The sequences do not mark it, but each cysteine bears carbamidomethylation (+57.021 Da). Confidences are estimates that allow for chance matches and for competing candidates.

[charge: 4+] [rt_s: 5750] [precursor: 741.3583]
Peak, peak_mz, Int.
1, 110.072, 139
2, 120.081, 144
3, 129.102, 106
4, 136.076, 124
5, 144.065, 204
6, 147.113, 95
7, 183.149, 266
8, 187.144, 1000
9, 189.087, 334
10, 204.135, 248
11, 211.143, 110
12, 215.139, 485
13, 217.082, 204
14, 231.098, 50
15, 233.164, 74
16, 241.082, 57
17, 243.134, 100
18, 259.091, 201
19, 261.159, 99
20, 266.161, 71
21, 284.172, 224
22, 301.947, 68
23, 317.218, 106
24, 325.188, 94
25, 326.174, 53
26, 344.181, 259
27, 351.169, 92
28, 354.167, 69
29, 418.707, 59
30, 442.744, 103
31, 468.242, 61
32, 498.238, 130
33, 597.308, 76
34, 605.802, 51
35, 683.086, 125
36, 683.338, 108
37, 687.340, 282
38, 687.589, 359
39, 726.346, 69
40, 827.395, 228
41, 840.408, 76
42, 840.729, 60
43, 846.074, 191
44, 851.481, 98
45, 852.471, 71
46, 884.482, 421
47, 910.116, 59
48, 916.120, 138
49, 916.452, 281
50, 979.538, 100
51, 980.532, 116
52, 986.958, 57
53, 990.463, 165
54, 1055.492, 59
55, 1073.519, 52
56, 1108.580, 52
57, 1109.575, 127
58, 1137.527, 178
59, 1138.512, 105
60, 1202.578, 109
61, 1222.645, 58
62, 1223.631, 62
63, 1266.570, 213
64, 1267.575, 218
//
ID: DTPINLAQHTYW[Dioxidation]NLAGHDSGNILDHK
How sure: long shot, 30%
Runners-up: something unlisted (likely, 70%)
Precursor neutral mass: 2961.404 Da
Peaks accounted for: y1 +K (147.113); y2 +H (284.172); y17++ (986.958); y18++ +H (1055.492); y22+++ (846.074); y24+++ +PI (916.120); y24++++ (687.340); b2 +DT (217.082); y1-H2O (129.102); y2-H2O (266.161); y21-H2O++ (1202.578); a2 (189.087); imm H (110.072); imm Y (136.076); y24++++ isotope (687.589); y24+++ isotope (916.452)

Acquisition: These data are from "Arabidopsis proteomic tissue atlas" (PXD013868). The origin of the sample is Arabidopsis thaliana. The sample: strain: Columbia-0; genotype: wild type. enzyme=trypsin. How were the spectra acquired? On Q Exactive HF, using HCD.